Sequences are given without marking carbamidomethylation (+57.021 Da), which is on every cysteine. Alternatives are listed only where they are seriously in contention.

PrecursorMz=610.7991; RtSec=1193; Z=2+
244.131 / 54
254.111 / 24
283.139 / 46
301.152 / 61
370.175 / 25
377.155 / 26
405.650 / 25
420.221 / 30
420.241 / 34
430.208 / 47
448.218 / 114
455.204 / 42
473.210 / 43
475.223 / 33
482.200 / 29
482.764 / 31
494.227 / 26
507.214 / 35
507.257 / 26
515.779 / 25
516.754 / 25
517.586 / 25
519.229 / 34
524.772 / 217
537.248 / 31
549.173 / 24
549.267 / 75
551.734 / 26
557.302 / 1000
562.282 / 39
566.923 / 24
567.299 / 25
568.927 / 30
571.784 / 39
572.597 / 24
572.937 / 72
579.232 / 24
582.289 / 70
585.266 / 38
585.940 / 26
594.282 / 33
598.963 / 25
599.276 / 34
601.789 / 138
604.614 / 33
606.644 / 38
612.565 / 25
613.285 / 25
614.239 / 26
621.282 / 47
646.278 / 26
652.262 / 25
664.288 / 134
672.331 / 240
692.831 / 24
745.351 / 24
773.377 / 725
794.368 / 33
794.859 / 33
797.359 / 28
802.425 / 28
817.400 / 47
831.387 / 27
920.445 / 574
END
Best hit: GDKFTDPIDGR
Estimated probability: 99%
Monoisotopic mass: 1219.5833 Da; Error: +0.3 ppm; Cleavages seen: 6 of 10; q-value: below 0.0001; Order taken from the database: P7-R11
What each peak is: 557.302 is y5, 773.377 is y7, 920.445 is y8, 672.331 is y6, 524.772 is y9^2, 601.789 is parent-H2O^2, 664.288 is b6, 448.218 is b4, 549.267 is b5, 582.289 is y10^2, 301.152 is b3, 244.131 is int. DK, 430.208 is b4-H2O, 283.139 is b3-H2O, 420.221 is a4, 646.278 is b6-H2O

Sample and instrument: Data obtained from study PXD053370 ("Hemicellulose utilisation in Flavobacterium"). This sample is of Flavobacterium sp. F52 origin. Proteolysis was carried out with trypsin. Tandem mass spectra were obtained on Orbitrap Fusion.